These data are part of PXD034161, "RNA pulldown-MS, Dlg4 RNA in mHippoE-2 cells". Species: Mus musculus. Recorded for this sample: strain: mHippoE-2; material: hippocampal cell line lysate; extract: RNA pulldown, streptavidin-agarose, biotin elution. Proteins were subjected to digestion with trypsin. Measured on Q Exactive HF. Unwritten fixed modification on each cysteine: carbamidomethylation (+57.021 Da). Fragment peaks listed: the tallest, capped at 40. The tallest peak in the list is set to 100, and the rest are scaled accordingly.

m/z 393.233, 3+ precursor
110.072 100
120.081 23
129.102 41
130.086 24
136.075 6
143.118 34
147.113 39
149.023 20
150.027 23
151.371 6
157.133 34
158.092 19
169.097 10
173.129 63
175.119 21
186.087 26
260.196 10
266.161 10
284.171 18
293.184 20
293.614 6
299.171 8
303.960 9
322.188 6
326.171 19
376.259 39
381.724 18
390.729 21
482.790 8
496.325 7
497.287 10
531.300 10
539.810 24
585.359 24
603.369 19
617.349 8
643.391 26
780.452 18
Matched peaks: y1 +K (147.11), y2 +H (284.17), y4 +LV (496.33), y5 +F (643.39), y6 +H (780.45), y6++ (390.73), y8++ +AI (482.79), y9++ +N (539.81), y1-H2O (129.10), y1-NH3 (130.09), y2-H2O (266.16), y9-NH3++ (531.30), internal-NAI (299.17), internal-AIH (322.19), internal-HFLV (497.29), imm H (110.07), imm F (120.08)
Candidate: VNAIHFLVHK [very strong, 99%]
Modified residues: none
Formula: C56H88N16O12
Share of listed intensity explained: 47%
Bonds covered: 7 of 9
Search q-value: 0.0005
Source protein: Rho GTPase-activating protein 10 (Arhgap10, Q6Y5D8)
Residues: 492-501
Residues the ladder does not order: A3-I4, L7-V8